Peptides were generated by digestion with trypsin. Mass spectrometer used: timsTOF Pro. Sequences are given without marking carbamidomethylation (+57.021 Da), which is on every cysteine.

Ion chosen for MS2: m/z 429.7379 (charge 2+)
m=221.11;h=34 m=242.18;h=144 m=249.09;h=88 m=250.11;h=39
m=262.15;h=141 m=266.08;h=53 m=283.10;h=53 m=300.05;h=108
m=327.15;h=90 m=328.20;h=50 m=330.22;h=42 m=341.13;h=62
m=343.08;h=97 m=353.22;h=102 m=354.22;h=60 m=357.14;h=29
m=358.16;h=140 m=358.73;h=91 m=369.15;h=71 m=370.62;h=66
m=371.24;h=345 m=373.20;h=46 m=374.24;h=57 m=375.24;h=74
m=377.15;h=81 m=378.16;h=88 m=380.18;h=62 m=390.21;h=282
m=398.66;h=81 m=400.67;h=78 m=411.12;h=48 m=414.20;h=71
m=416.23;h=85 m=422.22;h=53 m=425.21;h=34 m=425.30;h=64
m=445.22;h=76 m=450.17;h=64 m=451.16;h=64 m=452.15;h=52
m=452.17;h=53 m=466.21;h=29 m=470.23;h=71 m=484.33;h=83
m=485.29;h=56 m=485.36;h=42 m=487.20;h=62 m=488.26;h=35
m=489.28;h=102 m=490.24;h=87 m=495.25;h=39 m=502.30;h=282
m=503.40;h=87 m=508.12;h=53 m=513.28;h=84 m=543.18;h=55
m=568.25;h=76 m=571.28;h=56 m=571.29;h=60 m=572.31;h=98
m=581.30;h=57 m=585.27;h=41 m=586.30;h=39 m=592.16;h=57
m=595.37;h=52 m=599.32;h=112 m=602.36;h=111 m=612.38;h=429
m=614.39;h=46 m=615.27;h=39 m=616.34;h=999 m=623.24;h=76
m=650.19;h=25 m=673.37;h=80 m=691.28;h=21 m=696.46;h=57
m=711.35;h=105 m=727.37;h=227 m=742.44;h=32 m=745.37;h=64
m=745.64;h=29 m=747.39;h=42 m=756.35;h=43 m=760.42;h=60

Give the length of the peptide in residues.
Length: 8 residues.

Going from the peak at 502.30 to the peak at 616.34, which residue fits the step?
gap=114.04; residue=asparagine (N); residue mass=114.04

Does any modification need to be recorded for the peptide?
None to report.

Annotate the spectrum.
y6 616.34; y5 502.30; y7-H2O 727.37; y2-H2O 242.18; y6-NH3 599.32; b4 414.20; y7 745.37; y3 374.24; y7(2+) 373.20

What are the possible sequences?
LENGANLK, secure

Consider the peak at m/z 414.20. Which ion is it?
That peak, m/z 414.20, is b4: the first 4 residues (LENG), charge 1+.